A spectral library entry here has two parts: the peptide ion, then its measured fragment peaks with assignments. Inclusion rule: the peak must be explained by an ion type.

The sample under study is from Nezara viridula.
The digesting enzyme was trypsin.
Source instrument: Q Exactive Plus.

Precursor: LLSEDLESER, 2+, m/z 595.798
84.045	1	imm(E-H2O)
86.097	84	imm(L/I)
102.056	1	imm(E)
173.128	3	int. LS-CO
175.119	8	y1
189.087	3	int. SE-CO
199.071	1	int. SE-H2O
199.180	79	a2
201.124	4	int. LS
217.082	5	int. SE
227.175	28	b2
296.196	1	b3-H2O
314.206	4	b3
332.110	4	int. SED
391.194	8	y3
445.193	2	int. LSED
473.709	1	y8-H2O++
520.236	11	y4
530.253	1	y9-H2O++
586.790	2	p-H2O++
633.320	15	y5
748.347	18	y6
859.375	2	y7-H2O
877.390	13	y7
946.405	3	y8-H2O
964.420	100	y8
1077.509	11	y9
Assignment confidence: confident

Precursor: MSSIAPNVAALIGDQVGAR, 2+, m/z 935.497
173.129	2	int. SI-CO
175.119	2	y1
201.123	2	int. SI
212.102	7	int. PN
219.079	2	b2
270.145	5	int. SSI-H2O
272.159	2	int. SIA
288.101	13	b3-H2O
288.154	5	int. SSI
303.177	5	y3
306.112	5	b3
311.170	7	int. PNV
359.192	17	int. SSIA
382.207	5	int. APNV
391.200	7	a4
401.182	10	b4-H2O
402.245	2	y4
419.194	2	b4
453.245	6	int. PNVAA
462.236	6	a5
472.221	6	b5-H2O
490.232	2	b5
530.306	10	y5
566.329	5	int. PNVAAL
645.333	4	y6
690.881	11	y14++
702.352	28	y7
726.398	4	y15++
800.394	2	b8
815.434	19	y8
928.518	15	y9
999.555	22	y10
1070.594	36	y11
1169.658	6	y12
1283.703	6	y13
1363.719	2	y14-NH3
1380.758	100	y14
1451.796	21	y15
Assignment confidence: confident

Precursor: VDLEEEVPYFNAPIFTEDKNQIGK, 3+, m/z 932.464
201.124	6	int. DL-CO
204.134	8	y2
215.103	10	b2
229.118	7	int. DL
233.128	6	int. PY-CO
241.082	3	int. EE-H2O
243.134	9	int. LE
259.092	10	int. EE
261.123	7	int. PY
262.121	3	int. FN
317.218	6	y3
328.187	12	b3
358.160	15	int. DLE
370.125	3	int. EEE-H2O
372.176	6	int. LEE
388.134	8	int. EEE
408.191	8	int. PYF
429.231	2	a4
439.216	3	b4-H2O
457.230	12	b4
487.201	11	int. DLEE
501.219	3	int. LEEE
522.234	9	int. PYFN
559.318	2	y5
568.261	3	b5-H2O
586.270	9	b5
593.270	25	int. PYFNA
687.416	6	y6
697.303	7	b6-H2O
715.314	26	b6
730.891	3	y13++
787.914	6	y14++
814.384	9	b7
861.448	16	y15++
942.978	3	y16++
982.498	3	y17-H2O++
982.999	8	y17-NH3++
991.504	100	y17++
1032.531	12	y9
1041.032	14	y18++
1041.542	23	y18++ iso1
1234.614	3	y21++
1371.715	2	y12-H2O
1372.709	3	y12-NH3
1389.737	49	y12
1460.777	8	y13
1574.808	8	y14
1721.893	2	y15
Assignment confidence: confident

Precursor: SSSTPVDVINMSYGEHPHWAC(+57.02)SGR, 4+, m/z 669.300
187.108	6	int. VD-CO
189.087	5	int. ST
197.128	15	int. PV
215.102	6	int. VD
218.096	4	int. NM-CO
228.133	10	int. IN
235.119	9	int. HP
244.093	19	b3-H2O
246.090	6	int. NM
312.155	58	int. PVD
319.171	6	y3
324.130	6	int. GEH
345.140	29	b4-H2O
363.150	4	b4
411.223	35	int. PVDV
437.192	5	y7++
479.201	8	y4
485.719	17	y8++
486.215	11	y12+++
487.194	6	int. YGEH
524.308	10	int. PVDVI
545.243	10	y9-H2O++
550.241	22	y5
554.248	14	y9++
638.275	5	y11-H2O++
638.351	6	int. PVDVIN
647.279	36	y11++
656.288	5	b7-H2O
674.297	10	b7
728.811	57	y12++
736.318	23	y6
755.358	8	b8-H2O
763.321	5	y13-H2O++
771.351	25	y20+++
772.328	100	y13++
837.846	39	y14++
873.379	10	y7
886.353	17	y15-NH3++
894.868	85	y15++
942.897	6	y16-NH3++
951.409	36	y16++
970.429	97	y8
1000.943	12	y17++
1001.447	17	y17++ iso1
1049.942	7	y18-NH3++
1050.450	11	y18-NH3++ iso1
1058.460	41	y18++
1107.486	12	y9
1113.517	33	b11-H2O
1293.558	6	y11
1543.643	5	y13
Assignment confidence: confident